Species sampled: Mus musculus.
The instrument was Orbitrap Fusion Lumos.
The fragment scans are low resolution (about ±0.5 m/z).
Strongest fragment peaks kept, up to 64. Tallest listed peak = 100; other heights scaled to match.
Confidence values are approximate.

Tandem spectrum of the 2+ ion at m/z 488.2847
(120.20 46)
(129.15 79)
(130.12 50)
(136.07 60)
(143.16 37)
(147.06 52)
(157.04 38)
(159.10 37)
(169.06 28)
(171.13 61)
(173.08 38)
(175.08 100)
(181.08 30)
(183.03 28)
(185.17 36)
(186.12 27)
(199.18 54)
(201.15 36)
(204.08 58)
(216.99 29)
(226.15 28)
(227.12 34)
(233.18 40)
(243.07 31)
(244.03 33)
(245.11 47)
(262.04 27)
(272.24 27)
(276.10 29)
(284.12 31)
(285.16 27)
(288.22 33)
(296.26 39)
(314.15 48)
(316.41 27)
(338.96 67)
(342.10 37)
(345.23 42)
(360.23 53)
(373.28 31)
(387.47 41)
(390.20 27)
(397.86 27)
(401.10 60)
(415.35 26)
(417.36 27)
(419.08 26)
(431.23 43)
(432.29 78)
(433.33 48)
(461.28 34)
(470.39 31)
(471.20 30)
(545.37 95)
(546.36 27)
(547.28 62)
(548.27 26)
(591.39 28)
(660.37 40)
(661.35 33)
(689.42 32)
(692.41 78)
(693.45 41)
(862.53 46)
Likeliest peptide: no reliable match